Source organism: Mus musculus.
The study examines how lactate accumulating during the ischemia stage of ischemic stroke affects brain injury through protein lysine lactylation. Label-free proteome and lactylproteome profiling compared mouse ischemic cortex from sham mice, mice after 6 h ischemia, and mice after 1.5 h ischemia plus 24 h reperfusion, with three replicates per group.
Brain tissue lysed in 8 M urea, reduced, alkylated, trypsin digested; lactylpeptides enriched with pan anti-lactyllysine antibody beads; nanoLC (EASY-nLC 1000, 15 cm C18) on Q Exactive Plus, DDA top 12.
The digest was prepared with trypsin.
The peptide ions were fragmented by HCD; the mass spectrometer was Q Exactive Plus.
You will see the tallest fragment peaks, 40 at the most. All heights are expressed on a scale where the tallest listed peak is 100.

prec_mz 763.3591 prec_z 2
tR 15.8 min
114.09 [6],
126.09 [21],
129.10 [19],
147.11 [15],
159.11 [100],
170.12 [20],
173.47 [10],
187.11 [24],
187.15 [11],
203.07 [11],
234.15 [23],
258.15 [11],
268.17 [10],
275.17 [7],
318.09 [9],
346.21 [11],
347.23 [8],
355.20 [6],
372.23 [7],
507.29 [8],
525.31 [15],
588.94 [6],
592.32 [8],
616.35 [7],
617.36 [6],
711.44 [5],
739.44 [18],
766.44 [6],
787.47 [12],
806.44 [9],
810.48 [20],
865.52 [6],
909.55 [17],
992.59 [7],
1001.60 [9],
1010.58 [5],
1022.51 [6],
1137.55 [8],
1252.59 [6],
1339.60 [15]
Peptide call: SVSDDSEK[+86.0368]NMISK [0.90]
Formula: C61H104N16O27S | Calculated mass: 1524.6978 Da | Precursor error: +3.9 ppm | Cleavages seen: 9 of 12 | Neutral mass: 1524.704 Da
Fragment matches:
114.09 [6] <?>,
126.09 [21] <?>,
129.10 [19] <y1-H2O>,
147.11 [15] <y1>,
159.11 [100] <a2>,
170.12 [20] <?>,
173.47 [10] <?>,
187.11 [24] <b2>,
187.15 [11] <?>,
203.07 [11] <internal SD>,
234.15 [23] <y2>,
258.15 [11] <?>,
268.17 [10] <?>,
275.17 [7] <?>,
318.09 [9] <internal SDD>,
346.21 [11] <?>,
347.23 [8] <y3>,
355.20 [6] <?>,
372.23 [7] <?>,
507.29 [8] <?>,
525.31 [15] <?>,
588.94 [6] <?>,
592.32 [8] <y5>,
616.35 [7] <?>,
617.36 [6] <?>,
711.44 [5] <?>,
739.44 [18] <?>,
766.44 [6] <?>,
787.47 [12] <?>,
806.44 [9] <y6>,
810.48 [20] <?>,
865.52 [6] <?>,
909.55 [17] <?>,
992.59 [7] <?>,
1001.60 [9] <?>,
1010.58 [5] <?>,
1022.51 [6] <y8>,
1137.55 [8] <y9>,
1252.59 [6] <y10>,
1339.60 [15] <y11>